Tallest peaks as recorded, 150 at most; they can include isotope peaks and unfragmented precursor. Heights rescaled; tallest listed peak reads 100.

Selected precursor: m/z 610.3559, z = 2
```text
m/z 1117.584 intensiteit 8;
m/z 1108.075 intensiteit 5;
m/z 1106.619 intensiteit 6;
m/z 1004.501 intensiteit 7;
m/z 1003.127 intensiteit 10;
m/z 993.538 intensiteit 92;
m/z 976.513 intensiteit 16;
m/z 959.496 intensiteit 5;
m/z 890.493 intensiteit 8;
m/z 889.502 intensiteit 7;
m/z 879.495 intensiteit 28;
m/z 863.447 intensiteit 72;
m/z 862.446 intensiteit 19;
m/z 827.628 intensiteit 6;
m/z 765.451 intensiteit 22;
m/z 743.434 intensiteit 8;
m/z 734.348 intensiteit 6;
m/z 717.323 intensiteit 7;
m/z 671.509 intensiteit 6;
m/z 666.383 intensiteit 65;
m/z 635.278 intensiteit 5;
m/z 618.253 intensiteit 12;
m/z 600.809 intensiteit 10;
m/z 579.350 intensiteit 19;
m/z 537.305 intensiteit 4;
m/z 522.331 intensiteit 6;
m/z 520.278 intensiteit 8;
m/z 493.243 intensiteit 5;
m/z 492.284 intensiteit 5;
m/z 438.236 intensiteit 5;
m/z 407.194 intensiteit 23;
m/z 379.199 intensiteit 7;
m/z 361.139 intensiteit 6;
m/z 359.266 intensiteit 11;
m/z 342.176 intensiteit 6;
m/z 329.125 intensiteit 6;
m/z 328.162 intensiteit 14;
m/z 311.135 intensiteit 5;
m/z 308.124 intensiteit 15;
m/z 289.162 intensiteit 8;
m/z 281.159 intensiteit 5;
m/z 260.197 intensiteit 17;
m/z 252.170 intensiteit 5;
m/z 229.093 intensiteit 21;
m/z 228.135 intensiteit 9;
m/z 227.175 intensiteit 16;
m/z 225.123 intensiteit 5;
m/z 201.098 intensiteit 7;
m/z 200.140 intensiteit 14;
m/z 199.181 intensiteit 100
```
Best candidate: LINNVSGYVIK (almost certain, 99%)
Modified residues: none
Formula: C56H94N14O16
Calculated mass: 1218.6972 Da
Explained intensity: 66%
Backbone bonds with an ion: 9 of 10
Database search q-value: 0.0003
From protein: Acetyl-CoA carboxylase (ACC1, Q00955)
Residues: 1443-1453
Organism: Saccharomyces cerevisiae
Measured neutral mass: 1218.697 Da
Peptide ends: one end was not made by the enzyme
Order not shown by the fragments: I10-K11
What each peak is: 260.197 = y2 | 359.266 = y3 | 522.331 = y4 | 579.350 = y5 | 666.383 = y6 | 765.451 = y7 | 879.495 = y8 | 993.538 = y9 | 1106.619 = y10 | 227.175 = b2 | 976.513 = y9-NH3 | 438.236 = b4-NH3 | 537.305 = b5-NH3 | 199.181 = a2 | 200.140 = int. IN-CO | 201.098 = int. NN-CO | 228.135 = int. IN | 229.093 = int. NN | 308.124 = int. SGY | 328.162 = int. NNV | 342.176 = int. INN | 407.194 = int. VSGY

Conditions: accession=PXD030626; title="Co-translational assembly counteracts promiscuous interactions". This sample is of Saccharomyces cerevisiae origin. Conditions of this sample: material: affinity pull-down eluate. Digest: trypsin. These spectra were measured on Orbitrap Fusion Lumos. Charge deconvolution was applied to those fragments whose charge was readable.